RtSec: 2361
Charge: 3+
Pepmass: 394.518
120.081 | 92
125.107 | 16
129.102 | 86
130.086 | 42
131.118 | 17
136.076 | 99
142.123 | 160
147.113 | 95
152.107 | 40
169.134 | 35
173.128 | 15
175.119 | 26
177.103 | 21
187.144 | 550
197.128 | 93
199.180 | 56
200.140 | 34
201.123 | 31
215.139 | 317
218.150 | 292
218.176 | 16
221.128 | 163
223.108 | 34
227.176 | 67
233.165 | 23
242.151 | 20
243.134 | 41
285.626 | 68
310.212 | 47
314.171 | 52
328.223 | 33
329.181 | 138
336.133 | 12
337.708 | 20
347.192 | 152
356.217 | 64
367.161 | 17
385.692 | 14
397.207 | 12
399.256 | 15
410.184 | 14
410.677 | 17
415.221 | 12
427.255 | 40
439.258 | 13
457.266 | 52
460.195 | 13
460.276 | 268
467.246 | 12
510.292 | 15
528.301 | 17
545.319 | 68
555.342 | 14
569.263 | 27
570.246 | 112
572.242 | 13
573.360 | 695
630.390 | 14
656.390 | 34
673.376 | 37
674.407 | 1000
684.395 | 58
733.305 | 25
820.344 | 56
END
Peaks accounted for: -
Candidate: unknown
Measured neutral mass: 1180.532 Da

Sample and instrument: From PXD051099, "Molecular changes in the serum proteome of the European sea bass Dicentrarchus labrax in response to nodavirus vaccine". The specimen is from Dicentrarchus labrax. The sample: material: blood serum. The proteins were cleaved with trypsin. These spectra were measured on Orbitrap Exploris 480.